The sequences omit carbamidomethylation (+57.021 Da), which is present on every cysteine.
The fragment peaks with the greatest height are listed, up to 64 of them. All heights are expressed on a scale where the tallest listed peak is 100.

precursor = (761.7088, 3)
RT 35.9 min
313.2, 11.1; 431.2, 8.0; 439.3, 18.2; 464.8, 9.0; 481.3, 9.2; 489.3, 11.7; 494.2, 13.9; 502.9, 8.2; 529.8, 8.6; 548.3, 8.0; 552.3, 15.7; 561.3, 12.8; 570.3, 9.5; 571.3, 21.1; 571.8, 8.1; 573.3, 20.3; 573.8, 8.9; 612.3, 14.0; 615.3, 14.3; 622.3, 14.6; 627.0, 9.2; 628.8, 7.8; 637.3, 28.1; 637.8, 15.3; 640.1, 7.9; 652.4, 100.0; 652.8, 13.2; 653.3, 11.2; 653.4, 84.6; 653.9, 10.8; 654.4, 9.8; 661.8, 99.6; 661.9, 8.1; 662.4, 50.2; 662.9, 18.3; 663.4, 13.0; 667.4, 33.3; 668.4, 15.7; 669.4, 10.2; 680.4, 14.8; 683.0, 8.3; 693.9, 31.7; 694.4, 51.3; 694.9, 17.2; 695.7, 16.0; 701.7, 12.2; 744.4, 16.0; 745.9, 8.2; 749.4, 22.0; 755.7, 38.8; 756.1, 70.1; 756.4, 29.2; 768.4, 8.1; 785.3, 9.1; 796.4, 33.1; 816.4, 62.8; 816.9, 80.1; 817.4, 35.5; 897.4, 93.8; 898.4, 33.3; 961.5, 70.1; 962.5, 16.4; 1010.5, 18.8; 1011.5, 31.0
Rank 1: NVKFYPPDPSQLTEDITRY [99%]
PTMs: none; Explained intensity: 51%; Bonds covered: 12 of 18; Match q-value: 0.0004; Neutral mass: 2282.105 Da; Residues whose order the peaks leave open: N1-F4, P7-D8, T17-Y19
Explained peaks: 439.3 [y3], 481.3 [b8++], 489.3 [b4], 529.8 [b9++], 552.3 [y4], 573.3 [b10++], 637.3 [b11++], 652.4 [b5], 661.8 [y11++], 667.4 [y5], 668.4 [y5 13C], 693.9 [b12++], 744.4 [b13++], 749.4 [b6], 756.1 [prec-H2O+++], 796.4 [y6], 816.4 [y14++], 897.4 [y7], 898.4 [y7 13C], 961.5 [b8], 962.5 [b8 13C], 1010.5 [y8]

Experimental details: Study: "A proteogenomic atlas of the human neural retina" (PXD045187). The material is from Homo sapiens. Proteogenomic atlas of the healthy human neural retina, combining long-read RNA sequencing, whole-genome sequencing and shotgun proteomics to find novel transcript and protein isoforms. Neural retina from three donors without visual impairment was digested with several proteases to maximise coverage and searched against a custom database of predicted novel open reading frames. Sample conditions: material: neural retina; clinical group: healthy (no visual impairment). Enzyme: chymotrypsin. Source instrument: timsTOF Pro 2. Fragments were measured at unit resolution, so match them within 0.5 m/z.